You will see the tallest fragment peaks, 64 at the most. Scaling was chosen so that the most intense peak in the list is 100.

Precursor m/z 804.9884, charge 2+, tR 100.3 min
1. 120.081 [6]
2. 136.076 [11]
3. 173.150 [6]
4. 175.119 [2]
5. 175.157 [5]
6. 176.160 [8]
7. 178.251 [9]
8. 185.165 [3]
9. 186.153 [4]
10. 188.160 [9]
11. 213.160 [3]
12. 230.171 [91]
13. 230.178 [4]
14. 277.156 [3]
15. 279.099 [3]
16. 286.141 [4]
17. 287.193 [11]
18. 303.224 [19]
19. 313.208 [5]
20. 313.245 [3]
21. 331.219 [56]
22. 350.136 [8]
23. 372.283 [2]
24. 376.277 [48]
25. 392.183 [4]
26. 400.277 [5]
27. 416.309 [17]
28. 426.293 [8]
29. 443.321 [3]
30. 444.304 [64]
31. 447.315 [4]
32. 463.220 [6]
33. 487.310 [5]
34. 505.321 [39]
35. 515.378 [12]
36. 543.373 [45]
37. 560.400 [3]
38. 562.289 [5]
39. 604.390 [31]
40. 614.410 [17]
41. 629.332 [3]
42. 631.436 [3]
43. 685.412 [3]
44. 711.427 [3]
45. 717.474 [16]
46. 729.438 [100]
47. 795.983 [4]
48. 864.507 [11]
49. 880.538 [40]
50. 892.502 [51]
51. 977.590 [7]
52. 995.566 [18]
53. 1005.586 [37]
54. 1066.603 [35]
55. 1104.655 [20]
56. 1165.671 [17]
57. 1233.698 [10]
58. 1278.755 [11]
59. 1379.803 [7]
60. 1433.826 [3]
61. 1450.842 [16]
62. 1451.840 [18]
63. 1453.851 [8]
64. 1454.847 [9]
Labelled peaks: y1 +K[TMT6plex] = 376.28 | y2 +E = 505.32 | y3 +V = 604.39 | y4 +L = 717.47 | y5 +Y = 880.54 | y6 +D = 995.57 | y7 +A = 1066.60 | y8 +V = 1165.67 | y9 +L = 1278.76 | b1 +[TMT6plex]-T = 331.22 | b2 +L = 444.30 | b3 +V = 543.37 | b4 +A = 614.41 | b5 +D = 729.44 | b6 +Y = 892.50 | b7 +L = 1005.59 | b8 +V = 1104.66 | b9 +E = 1233.70 | y2-H2O = 487.31 | b2-H2O = 426.29 | b5-H2O = 711.43 | a1 = 303.22 | a2 = 416.31 | a3 = 515.38 | a6 = 864.51 | a7 = 977.59 | parent-H2O²⁺ = 795.98 | internal LV-CO = 185.17 | internal LV = 213.16 | internal YL = 277.16 | internal DY = 279.10 | internal VAD = 286.14 | internal ADY = 350.14 | internal DYL = 392.18 | internal ADYL = 463.22 | imm. Y = 136.08 | whole tag = 230.17
Hits:
  [TMT6plex]-TLVADYLVEK[TMT6plex] - 0.99
Chemical formula: C69[13C]8H127N13[15N]2O21 | Theoretical neutral mass: 1607.9540 Da | Matched intensity: 84% | Bond coverage: 9 of 9 | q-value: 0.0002 | Residues the ladder does not order: none

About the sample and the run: Sample species: Desulfitobacterium hafniense DCB-2. Sample details: strain: DCB-2; material: cells; extract: OFF-Gel peptide fraction; fraction: 02. The proteins had been digested by trypsin. Instrument used: Orbitrap Fusion Lumos. Fragmentation used: HCD.